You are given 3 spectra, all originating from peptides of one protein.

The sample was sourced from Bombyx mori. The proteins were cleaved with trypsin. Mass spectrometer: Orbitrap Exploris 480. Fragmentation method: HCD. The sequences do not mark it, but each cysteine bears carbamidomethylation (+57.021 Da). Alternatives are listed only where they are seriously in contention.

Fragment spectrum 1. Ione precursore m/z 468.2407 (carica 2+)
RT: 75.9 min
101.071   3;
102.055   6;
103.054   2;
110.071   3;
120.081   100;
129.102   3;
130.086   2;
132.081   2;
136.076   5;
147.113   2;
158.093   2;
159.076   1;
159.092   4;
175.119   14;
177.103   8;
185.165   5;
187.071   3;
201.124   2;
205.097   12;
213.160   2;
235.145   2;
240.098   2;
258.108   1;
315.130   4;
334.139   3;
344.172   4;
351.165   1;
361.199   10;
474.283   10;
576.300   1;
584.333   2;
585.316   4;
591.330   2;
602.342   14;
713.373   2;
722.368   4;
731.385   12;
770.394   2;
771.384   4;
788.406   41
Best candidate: FGEQLWR (confidence 99%)
Ions assigned: {"F immonium": 120.081, "y6": 788.406, "y1": 175.119, "y4": 602.342, "b2": 205.097, "y5": 731.385, "y2": 361.199, "y3": 474.283, "a2": 177.103, "E immonium": 102.055, "y4-NH3": 585.316, "y2-NH3": 344.172, "y6-NH3": 771.384, "GEQ internal": 315.130, "W immonium": 159.092, "GE internal": 187.071, "Q immonium": 101.071, "b3": 334.139, "y6-H2O": 770.394, "EQ-H2O internal": 240.098, "y1-NH3": 158.093, "y5-H2O": 713.373, "y4-H2O": 584.333, "GE-CO internal": 159.076, "EQ internal": 258.108}

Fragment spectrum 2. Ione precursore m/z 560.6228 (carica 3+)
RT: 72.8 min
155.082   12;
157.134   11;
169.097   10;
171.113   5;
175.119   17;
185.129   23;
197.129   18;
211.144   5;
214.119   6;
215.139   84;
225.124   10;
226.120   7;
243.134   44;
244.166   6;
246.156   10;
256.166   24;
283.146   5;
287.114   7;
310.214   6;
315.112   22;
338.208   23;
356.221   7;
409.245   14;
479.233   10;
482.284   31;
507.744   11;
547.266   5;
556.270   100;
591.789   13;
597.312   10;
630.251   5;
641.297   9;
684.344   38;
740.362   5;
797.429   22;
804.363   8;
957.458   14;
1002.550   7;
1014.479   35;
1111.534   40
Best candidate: ELLAAAPGCLSDHVAR (confidence 99%)
Ions assigned: {"y10++": 556.270, "a2": 215.139, "b2": 243.134, "y10": 1111.534, "y6": 684.344, "y9": 1014.479, "y4": 482.284, "LAA internal": 256.166, "b3-H2O": 338.208, "LA internal": 185.129, "y7": 797.429, "PGC internal": 315.112, "y1": 175.119, "b4-H2O": 409.245, "y8": 957.458, "y11++": 591.789, "PG internal": 155.082, "y9++": 507.744, "LA-CO internal": 157.134, "b2-H2O": 225.124, "y2": 246.156, "y8++": 479.233, "y5": 597.312, "AP internal": 169.097, "APG internal": 226.120, "b3": 356.221, "AAA internal": 214.119, "y10-H2O++": 547.266, "VA internal": 171.113}

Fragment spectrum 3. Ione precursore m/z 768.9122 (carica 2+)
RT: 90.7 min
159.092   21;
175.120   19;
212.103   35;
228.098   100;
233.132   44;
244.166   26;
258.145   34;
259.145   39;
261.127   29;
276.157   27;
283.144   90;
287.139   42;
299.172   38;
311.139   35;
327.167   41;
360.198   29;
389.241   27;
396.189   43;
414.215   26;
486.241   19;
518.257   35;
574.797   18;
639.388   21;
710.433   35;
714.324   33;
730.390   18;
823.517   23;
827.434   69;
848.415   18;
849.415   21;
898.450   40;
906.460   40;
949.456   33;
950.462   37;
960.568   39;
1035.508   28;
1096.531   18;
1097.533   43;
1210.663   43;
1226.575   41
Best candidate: (+42.01)-ANVSYHIAHLLEK (confidence 99%)
Ions assigned: {"b2": 228.098, "y10": 1210.663, "b4-H2O": 396.189, "b3": 327.167, "b8": 898.450, "y8": 960.568, "a3": 299.172, "y6": 710.433, "b9++": 518.257, "y2-H2O": 258.145, "b6": 714.324, "b9": 1035.508, "y2": 276.157, "y3": 389.241, "b7++": 414.215, "y7": 823.517, "y5": 639.388, "b10++": 574.797}

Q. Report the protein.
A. TATA-binding protein interacting (TIP20) domain-containing protein (A0A8R2GDZ6).

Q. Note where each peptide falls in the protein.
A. ANVSYHIAHLLEK (2-14), FGEQLWR (247-253), ELLAAAPGCLSDHVAR (461-476).

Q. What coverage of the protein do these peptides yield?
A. The covered part amounts to 36 of 1255 residues (3%).